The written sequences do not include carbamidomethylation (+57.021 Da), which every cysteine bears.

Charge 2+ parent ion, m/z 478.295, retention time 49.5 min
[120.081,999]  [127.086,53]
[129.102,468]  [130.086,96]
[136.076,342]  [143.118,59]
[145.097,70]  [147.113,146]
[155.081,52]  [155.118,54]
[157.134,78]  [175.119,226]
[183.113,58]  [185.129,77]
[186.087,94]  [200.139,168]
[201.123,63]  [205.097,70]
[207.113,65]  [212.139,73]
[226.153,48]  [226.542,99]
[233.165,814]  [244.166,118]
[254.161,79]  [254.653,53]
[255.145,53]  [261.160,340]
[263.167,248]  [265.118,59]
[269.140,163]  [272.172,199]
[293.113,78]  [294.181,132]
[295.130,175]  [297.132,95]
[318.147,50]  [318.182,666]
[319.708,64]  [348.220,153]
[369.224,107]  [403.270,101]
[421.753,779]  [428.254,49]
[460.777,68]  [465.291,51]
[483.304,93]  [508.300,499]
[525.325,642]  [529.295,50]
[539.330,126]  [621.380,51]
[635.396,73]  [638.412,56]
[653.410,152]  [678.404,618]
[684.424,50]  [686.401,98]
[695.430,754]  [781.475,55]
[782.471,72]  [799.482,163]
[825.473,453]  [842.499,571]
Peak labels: 175.119 = y1, 272.172 = y2, 525.325 = y4, 263.167 = y4^2, 638.412 = y5, 319.708 = y5^2, 695.430 = y6, 348.220 = y6^2, 842.499 = y7, 421.753 = y7^2, 261.160 = b2, 318.182 = b3, 684.424 = b6, 781.475 = b7, 254.161 = y2-18, 255.145 = y2-17, 508.300 = y4-17, 254.653 = y4-17^2, 621.380 = y5-17, 678.404 = y6-17, 825.473 = y7-17, 233.165 = a2, 205.097 = FG internal, 120.081 = imm F
Best hit: IFGLPRPR (0.99)
Chemical formula: C45H74N14O9
Calculated mass: 954.5763 Da
Bonds covered: 6 of 7
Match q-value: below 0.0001
Peptide ends: one end was not made by the enzyme
Order not shown by the fragments: P5-R6

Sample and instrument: Sampled organism(s): Fervidobacterium pennivorans DSM 9078. Sample details: strain: DSM 9078; genome: CP003260. The sample was digested using trypsin. Acquisition was done on Orbitrap Exploris 480.